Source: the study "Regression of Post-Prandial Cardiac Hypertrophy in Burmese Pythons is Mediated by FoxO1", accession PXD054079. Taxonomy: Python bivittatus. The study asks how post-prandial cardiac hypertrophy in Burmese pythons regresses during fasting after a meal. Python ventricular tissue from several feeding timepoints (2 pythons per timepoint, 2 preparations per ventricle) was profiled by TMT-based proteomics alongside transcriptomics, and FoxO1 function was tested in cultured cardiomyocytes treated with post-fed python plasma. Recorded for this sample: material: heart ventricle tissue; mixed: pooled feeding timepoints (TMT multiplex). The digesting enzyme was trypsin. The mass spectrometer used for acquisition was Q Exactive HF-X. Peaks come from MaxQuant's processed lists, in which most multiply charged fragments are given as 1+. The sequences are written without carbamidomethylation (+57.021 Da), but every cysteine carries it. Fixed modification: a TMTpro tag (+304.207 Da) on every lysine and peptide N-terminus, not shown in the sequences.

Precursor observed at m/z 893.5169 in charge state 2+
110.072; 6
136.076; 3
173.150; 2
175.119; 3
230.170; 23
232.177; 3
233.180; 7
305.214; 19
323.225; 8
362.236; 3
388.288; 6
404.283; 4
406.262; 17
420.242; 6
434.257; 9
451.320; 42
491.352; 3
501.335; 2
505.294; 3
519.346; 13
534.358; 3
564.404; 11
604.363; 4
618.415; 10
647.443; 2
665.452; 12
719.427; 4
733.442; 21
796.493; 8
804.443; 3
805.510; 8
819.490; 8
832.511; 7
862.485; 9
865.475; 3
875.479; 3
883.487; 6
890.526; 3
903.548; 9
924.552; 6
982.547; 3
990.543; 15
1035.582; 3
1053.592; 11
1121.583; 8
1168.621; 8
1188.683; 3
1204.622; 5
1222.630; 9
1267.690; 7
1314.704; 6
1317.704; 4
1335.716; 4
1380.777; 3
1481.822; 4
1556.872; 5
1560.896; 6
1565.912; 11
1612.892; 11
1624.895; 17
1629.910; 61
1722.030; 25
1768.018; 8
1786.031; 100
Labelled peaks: 451.32 = y1 | 564.40 = y2 | 665.45 = y3 | 796.49 = y4 | 924.55 = y5 | 1053.59 = y6 | 1168.62 = y7 | 1267.69 = y8 | 1380.78 = y9 | 406.26 = b1 | 519.35 = b2 | 618.42 = b3 | 733.44 = b4 | 862.49 = b5 | 990.54 = b6 | 1121.58 = b7 | 1222.63 = b8 | 1335.72 = b9 | 647.44 = y3-H2O | 1035.58 = y6-H2O | 501.34 = b2-H2O | 1204.62 = b8-H2O | 1317.70 = b9-H2O | 491.35 = a2 | 1786.03 = precursor | 305.21 = intact tag
Proposed peptide: TIVDEQMTLK - 0.99
PTMs: only the fixed ones; Precursor mass error: -0.6 ppm; Explained intensity: 53%; Backbone bonds with an ion: 9 of 9; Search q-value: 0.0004; Species: Python bivittatus; Neutral mass: 1785.019 Da; Residues the ladder does not order: none